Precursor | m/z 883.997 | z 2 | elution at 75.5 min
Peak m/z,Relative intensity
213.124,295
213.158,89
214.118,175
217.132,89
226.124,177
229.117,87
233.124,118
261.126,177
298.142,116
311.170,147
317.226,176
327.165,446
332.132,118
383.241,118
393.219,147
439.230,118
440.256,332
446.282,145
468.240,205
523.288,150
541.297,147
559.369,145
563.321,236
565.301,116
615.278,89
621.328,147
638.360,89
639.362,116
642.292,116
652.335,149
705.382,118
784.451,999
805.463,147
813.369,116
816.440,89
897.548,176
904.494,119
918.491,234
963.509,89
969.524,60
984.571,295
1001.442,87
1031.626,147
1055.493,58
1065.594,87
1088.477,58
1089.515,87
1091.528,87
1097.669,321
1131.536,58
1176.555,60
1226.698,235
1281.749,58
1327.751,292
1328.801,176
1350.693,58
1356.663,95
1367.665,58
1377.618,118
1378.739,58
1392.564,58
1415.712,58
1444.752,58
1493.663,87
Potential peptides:
- [Acetyl]-AVNLTELSLPQLEGLK [almost certain]
Mods: acetylation on the N-terminus | Molecular formula: C79H135N19O26 | Calculated mass: 1765.9826 Da | Matched intensity: 40% | Backbone bonds with an ion: 8 of 15 | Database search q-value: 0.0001 | Observed mass: 1765.979 Da
Annotation: 784.451 [y7], 327.165 [b3], 440.256 [b4], 1097.669 [y10], 984.571 [y9], 213.124 [b2], 1327.751 [y12], 1226.698 [y11], 897.548 [y8], 523.288 [b5-H2O], 652.335 [b6-H2O], 541.297 [b5]

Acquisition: Species of origin: Oncorhynchus mykiss. Proteins were digested with trypsin. The experiment used TripleTOF 5600 as its mass spectrometer.